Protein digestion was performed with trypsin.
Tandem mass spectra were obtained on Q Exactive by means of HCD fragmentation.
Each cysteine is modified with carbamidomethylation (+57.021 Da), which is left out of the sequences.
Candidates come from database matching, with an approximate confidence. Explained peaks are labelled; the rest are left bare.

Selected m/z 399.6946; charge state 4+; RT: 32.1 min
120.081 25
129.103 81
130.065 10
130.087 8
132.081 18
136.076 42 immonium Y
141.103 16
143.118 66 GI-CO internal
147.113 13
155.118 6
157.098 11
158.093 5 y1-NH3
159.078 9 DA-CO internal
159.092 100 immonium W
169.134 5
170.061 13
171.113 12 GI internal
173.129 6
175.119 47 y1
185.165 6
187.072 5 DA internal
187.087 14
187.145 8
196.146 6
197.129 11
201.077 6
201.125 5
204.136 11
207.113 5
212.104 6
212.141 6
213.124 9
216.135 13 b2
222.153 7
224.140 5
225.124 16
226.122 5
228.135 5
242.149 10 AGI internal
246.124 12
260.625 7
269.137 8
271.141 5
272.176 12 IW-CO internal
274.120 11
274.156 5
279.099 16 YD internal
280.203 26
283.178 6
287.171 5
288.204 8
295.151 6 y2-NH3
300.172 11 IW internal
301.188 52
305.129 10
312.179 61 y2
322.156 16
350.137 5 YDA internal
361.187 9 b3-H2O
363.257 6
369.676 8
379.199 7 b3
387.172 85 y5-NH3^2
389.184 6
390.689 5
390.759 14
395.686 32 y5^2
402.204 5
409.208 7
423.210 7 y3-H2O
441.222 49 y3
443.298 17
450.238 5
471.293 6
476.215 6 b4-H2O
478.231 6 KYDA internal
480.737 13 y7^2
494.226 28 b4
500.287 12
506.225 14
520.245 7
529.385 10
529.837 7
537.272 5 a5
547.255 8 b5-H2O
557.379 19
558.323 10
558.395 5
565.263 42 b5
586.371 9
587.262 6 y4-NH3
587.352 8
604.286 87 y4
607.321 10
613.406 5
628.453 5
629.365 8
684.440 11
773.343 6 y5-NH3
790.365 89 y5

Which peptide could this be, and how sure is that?
- SKYDAAGIWYEHR [high, 99%]
Looks chimeric with: GVNPSLASGLPGK (3+), giving 147.113 y1, 157.098 b2, 204.136 y2, 271.141 b3, 301.188 y3, 471.293 y5, 558.323 y6, 629.365 y7